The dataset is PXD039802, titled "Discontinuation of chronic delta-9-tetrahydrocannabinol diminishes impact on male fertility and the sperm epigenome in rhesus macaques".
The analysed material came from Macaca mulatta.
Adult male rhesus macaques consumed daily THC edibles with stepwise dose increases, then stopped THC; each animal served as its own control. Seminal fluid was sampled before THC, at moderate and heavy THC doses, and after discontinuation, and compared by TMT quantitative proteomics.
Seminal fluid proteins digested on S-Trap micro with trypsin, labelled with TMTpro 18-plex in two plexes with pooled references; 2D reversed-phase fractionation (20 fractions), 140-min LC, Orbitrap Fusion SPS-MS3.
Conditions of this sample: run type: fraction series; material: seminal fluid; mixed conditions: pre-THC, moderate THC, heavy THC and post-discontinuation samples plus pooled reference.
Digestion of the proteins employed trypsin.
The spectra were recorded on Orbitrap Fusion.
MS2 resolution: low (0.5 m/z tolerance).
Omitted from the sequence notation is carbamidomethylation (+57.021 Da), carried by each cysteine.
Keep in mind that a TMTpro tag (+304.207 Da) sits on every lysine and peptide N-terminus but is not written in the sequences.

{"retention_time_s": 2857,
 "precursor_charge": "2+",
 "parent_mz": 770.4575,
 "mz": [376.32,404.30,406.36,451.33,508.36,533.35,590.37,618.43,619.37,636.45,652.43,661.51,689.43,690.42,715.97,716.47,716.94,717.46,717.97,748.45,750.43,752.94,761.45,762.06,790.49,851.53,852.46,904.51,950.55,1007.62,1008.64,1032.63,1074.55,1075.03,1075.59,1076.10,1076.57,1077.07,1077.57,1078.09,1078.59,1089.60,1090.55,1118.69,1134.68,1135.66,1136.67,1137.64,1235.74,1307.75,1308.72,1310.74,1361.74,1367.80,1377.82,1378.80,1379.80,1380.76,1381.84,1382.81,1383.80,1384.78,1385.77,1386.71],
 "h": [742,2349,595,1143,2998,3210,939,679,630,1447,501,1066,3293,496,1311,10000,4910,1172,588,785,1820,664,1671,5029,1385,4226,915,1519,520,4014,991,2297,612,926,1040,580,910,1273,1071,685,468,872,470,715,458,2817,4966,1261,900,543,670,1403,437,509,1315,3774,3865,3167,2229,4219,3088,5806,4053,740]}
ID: VEGVTNQGK (0.99)
PTMs: only the fixed ones
Molecular formula: C54[13C]14H116N14[15N]4O21
Error: +5.9 ppm
Explained intensity: 38%
Protein's organism: Macaca mulatta
Precursor neutral mass: 1538.900 Da
Order taken from the database: none
Identified fragments: {"y1": 451.33, "y2": 508.36, "y3": 636.45, "y4": 750.43, "y5": 851.53, "y6": 950.55, "y7": 1007.62, "y8": 1136.67, "b1": 404.30, "b2": 533.35, "b3": 590.37, "b4": 689.43, "b5": 790.49, "b6": 904.51, "b7": 1032.63, "b8": 1089.60, "y3-H2O": 618.43, "y8-H2O": 1118.69, "a1": 376.32, "prec-H2O(2+)": 761.45, "b4 iso1": 690.42, "y5 iso1": 852.46, "y7 iso1": 1008.64, "b8 iso1": 1090.55, "y8 iso1": 1137.64}